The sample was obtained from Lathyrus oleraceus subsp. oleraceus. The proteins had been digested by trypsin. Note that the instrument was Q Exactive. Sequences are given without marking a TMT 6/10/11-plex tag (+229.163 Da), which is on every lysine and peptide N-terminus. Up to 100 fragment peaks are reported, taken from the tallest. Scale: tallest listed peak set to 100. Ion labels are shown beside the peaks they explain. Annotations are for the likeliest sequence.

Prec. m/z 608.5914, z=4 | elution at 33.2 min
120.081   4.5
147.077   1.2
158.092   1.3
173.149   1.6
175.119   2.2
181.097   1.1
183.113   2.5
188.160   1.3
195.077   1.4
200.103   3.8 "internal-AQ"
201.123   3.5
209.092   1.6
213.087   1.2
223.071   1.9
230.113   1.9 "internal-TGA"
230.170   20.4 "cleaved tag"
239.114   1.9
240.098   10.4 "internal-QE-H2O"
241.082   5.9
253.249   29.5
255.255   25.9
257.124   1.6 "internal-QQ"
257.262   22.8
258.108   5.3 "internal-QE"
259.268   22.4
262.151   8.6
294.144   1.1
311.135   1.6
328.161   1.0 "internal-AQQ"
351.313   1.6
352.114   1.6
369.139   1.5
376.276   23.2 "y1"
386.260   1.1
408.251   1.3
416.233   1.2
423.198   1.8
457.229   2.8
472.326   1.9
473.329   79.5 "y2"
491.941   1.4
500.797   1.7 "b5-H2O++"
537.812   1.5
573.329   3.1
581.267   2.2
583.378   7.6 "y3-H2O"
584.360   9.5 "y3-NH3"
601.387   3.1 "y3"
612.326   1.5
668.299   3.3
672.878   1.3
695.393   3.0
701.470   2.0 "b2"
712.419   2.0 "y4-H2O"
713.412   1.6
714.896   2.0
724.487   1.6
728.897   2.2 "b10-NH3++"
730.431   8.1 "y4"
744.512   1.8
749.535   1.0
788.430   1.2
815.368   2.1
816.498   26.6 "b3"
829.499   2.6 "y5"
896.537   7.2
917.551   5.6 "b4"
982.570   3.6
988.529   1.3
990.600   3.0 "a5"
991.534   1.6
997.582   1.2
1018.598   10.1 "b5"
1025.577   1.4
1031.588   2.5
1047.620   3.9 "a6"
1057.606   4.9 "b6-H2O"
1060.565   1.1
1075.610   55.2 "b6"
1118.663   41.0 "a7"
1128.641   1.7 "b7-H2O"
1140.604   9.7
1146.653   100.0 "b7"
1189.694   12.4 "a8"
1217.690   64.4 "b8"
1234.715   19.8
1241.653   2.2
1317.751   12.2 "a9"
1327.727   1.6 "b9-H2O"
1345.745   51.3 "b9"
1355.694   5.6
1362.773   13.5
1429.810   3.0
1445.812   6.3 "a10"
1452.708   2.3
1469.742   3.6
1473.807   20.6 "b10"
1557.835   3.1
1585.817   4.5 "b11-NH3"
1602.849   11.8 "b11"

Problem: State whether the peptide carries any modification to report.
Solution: None.

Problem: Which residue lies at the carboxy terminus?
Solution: Lysine, K.

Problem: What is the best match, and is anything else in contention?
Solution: NKDTTGAAQQEVEQPK
Match confidence: near certain
Lower-ranked matches: -

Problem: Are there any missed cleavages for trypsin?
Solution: 1 missed: after K2.

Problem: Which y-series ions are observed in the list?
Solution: y1, y2, y3, y4 and y5.